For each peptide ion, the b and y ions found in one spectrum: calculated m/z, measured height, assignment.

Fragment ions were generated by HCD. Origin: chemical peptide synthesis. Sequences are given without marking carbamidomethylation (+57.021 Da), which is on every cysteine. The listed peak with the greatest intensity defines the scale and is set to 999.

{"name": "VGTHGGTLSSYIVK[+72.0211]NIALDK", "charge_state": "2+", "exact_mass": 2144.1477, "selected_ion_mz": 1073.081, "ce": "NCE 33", "peaks": {"147.113": [451, "y1"],"157.097": [101, "b2"],"262.140": [635, "y2"],"375.224": [548, "y3"],"395.204": [462, "b4"],"446.261": [999, "y4"],"452.225": [197, "b5"],"509.247": [175, "b6"],"559.345": [224, "y5"],"587.299": [166, "b12++"],"673.388": [601, "y6"],"723.378": [194, "b8"],"793.912": [154, "b15++"],"810.410": [229, "b9"],"873.504": [507, "y7"],"944.512": [357, "y17++"],"972.572": [183, "y8"],"1060.506": [463, "b11"],"1085.656": [194, "y9"],"1173.590": [828, "b12"],"1272.658": [787, "b13"],"1422.784": [250, "y12"],"1472.774": [383, "b14"],"1750.958": [249, "y16"]}}

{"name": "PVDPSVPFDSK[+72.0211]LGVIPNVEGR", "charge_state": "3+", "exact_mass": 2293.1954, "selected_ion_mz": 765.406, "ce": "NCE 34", "peaks": {"175.119": [336, "y1"],"181.095": [25, "y3++"],"197.128": [105, "b2"],"232.140": [114, "y2"],"312.155": [346, "b3"],"336.177": [126, "y6++"],"361.183": [53, "y3"],"409.208": [20, "b4"],"460.251": [60, "y4"],"496.240": [50, "b5"],"574.294": [73, "y5"],"595.309": [368, "b6"],"671.347": [999, "y6"],"784.431": [289, "y7"],"883.500": [121, "y8"],"940.521": [840, "y9"],"954.457": [31, "b9"],"1041.489": [60, "b10"],"1053.605": [330, "y10"],"1241.605": [52, "b11"]}}

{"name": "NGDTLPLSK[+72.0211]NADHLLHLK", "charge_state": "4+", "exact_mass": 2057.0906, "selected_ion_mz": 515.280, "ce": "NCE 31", "peaks": {"147.113": [716, "y1"],"172.072": [49, "b2"],"260.197": [306, "y2"],"287.099": [30, "b3"],"354.201": [12, "y9+++"],"380.745": [155, "y6++"],"397.256": [207, "y3"],"479.232": [176, "b13+++"],"499.761": [31, "b9++"],"501.230": [70, "b5"],"510.340": [144, "y4"],"519.963": [700, "y13+++"],"530.799": [246, "y9++"],"623.424": [145, "y5"],"630.857": [24, "y10++"],"674.373": [999, "y11++"],"718.344": [41, "b13++"],"730.915": [551, "y12++"],"760.483": [196, "y6"],"779.441": [485, "y13++"],"798.399": [96, "b8"],"875.510": [60, "y7"],"946.547": [38, "y8"],"956.500": [88, "b17++"],"1060.590": [213, "y9"]}}

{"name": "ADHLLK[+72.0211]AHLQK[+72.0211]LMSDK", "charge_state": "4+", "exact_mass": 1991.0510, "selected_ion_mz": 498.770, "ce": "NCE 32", "peaks": {"147.113": [403, "y1"],"175.090": [14, "y3++"],"240.610": [27, "y4++"],"262.140": [241, "y2"],"275.653": [3, "b5++"],"297.152": [9, "y5++"],"320.175": [1, "b8+++"],"324.130": [249, "b3"],"349.172": [619, "y3"],"397.210": [13, "y6++"],"411.229": [8, "b7++"],"437.214": [169, "b4"],"479.759": [195, "b8++"],"480.212": [999, "y4"],"519.289": [19, "y12+++"],"536.301": [162, "b9++"],"550.298": [77, "b5"],"593.296": [248, "y5"],"600.330": [519, "b10++"],"621.829": [30, "y10++"],"641.012": [26, "y15+++"],"700.388": [337, "b11++"],"721.887": [23, "y11++"],"750.414": [48, "b6"],"756.930": [46, "b12++"],"778.429": [2, "y12++"],"793.412": [28, "y6"],"821.452": [41, "b7"],"822.451": [27, "b13++"],"834.971": [12, "y13++"],"903.501": [3, "y14++"],"921.471": [11, "y7"],"923.480": [3, "b15++"],"958.510": [25, "b8"],"1034.555": [33, "y8"],"1071.595": [35, "b9"],"1199.653": [31, "b10"],"1512.853": [4, "b12"]}}

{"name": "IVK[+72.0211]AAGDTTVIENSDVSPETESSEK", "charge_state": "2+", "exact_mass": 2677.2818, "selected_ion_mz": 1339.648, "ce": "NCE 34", "peaks": {"147.113": [75, "y1"],"363.187": [129, "y3"],"413.276": [655, "b3"],"450.219": [245, "y4"],"484.313": [202, "b4"],"555.350": [165, "b5"],"579.262": [127, "y5"],"612.372": [82, "b6"],"680.310": [391, "y6"],"906.405": [999, "y8"],"929.494": [84, "b9"],"993.437": [890, "y9"],"1092.505": [226, "y10"],"1207.532": [158, "y11"],"1294.564": [222, "y12"],"1408.607": [362, "y13"],"1537.650": [365, "y14"],"1650.734": [387, "y15"],"1749.802": [93, "y16"]}}

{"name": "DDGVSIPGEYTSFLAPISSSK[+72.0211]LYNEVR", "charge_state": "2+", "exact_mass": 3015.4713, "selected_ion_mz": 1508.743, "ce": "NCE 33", "peaks": {"175.119": [73, "y1"],"231.061": [35, "b2"],"274.187": [75, "y2"],"288.083": [139, "b3"],"387.151": [63, "b4"],"403.230": [24, "y3"],"474.183": [74, "b5"],"517.273": [72, "y4"],"587.267": [17, "b6"],"680.336": [102, "y5"],"793.420": [79, "y6"],"992.523": [14, "y17++"],"993.536": [47, "y7"],"1080.568": [64, "y8"],"1167.600": [83, "y9"],"1215.613": [53, "y21++"],"1254.632": [186, "y10"],"1367.717": [32, "y11"],"1464.769": [999, "y12"],"1535.806": [410, "y13"],"1552.717": [13, "b15"],"1648.891": [162, "y14"],"1795.959": [66, "y15"],"1849.885": [24, "b18"],"1882.991": [56, "y16"],"1984.039": [38, "y17"]}}

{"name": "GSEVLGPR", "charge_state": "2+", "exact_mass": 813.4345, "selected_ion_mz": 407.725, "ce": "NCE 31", "peaks": {"145.061": [215, "b2"],"175.119": [143, "y1"],"221.642": [67, "y4++"],"271.176": [27, "y5++"],"272.172": [100, "y2"],"274.103": [342, "b3"],"329.193": [935, "y3"],"335.698": [5, "y6++"],"373.172": [162, "b4"],"442.277": [999, "y4"],"486.256": [28, "b5"],"541.346": [517, "y5"],"543.277": [5, "b6"],"670.388": [257, "y6"],"757.420": [1, "y7"]}}

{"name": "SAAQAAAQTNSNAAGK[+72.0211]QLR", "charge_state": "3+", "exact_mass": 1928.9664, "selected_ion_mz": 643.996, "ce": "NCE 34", "peaks": {"159.076": [368, "b2"],"175.119": [427, "y1"],"230.114": [227, "b3"],"288.203": [151, "y2"],"308.692": [31, "y4++"],"337.203": [29, "y5++"],"358.172": [146, "b4"],"372.722": [32, "y6++"],"416.262": [268, "y3"],"429.209": [207, "b5"],"500.246": [122, "b6"],"571.283": [113, "b7"],"616.323": [30, "y11++"],"616.378": [126, "y4"],"673.399": [999, "y5"],"699.342": [61, "b8"],"744.436": [919, "y6"],"815.473": [501, "y7"],"886.456": [25, "y17++"],"929.516": [317, "y8"],"1001.465": [499, "b11"],"1016.548": [290, "y9"],"1130.591": [150, "y10"],"1231.639": [153, "y11"],"1359.698": [24, "y12"]}}

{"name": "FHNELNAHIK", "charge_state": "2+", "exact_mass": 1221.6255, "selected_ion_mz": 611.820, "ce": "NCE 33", "peaks": {"147.113": [96, "y1"],"260.197": [141, "y2"],"285.135": [999, "b2"],"397.256": [152, "y3"],"399.178": [118, "b3"],"468.293": [69, "y4"],"482.225": [225, "b8++"],"528.220": [53, "b4"],"538.286": [507, "y9++"],"582.336": [103, "y5"],"641.304": [21, "b5"],"695.420": [139, "y6"],"755.347": [43, "b6"],"824.462": [174, "y7"],"826.384": [275, "b7"],"938.505": [892, "y8"],"963.443": [81, "b8"],"1075.564": [24, "y9"],"1076.527": [13, "b9"]}}

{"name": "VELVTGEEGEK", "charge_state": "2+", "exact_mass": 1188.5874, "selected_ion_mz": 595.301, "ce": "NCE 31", "peaks": {"147.113": [999, "y1"],"229.118": [662, "b2"],"276.155": [540, "y2"],"333.177": [53, "y3"],"342.202": [240, "b3"],"375.169": [41, "y7++"],"424.703": [15, "y8++"],"441.271": [14, "b4"],"462.219": [38, "y4"],"481.245": [22, "y9++"],"542.318": [25, "b5"],"591.262": [13, "y5"],"599.340": [13, "b6"],"648.284": [127, "y6"],"728.383": [12, "b7"],"749.331": [434, "y7"],"848.400": [312, "y8"],"857.425": [20, "b8"],"961.484": [242, "y9"],"1043.489": [62, "b10"],"1090.526": [70, "y10"]}}

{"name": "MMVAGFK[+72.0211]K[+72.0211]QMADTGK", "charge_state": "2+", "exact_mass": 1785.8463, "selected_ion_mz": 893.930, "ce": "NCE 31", "peaks": {"147.113": [75, "y1"],"204.134": [210, "y2"],"263.088": [999, "b2"],"305.182": [257, "y3"],"362.157": [393, "b3"],"420.209": [196, "y4"],"433.194": [61, "b4"],"491.246": [201, "y5"],"575.792": [101, "y9++"],"622.286": [211, "y6"],"637.284": [29, "b6"],"649.326": [16, "y10++"],"677.837": [29, "y11++"],"713.356": [26, "y12++"],"750.345": [227, "y7"],"762.890": [14, "y13++"],"792.367": [4, "b13++"],"828.410": [6, "y14++"],"837.400": [33, "b7"],"950.461": [312, "y8"],"1037.516": [23, "b8"],"1150.577": [193, "y9"],"1165.574": [14, "b9"],"1296.615": [1, "b10"],"1297.646": [109, "y10"],"1354.667": [291, "y11"],"1367.652": [4, "b11"],"1425.704": [209, "y12"],"1482.679": [2, "b12"],"1524.773": [45, "y13"],"1655.813": [4, "y14"]}}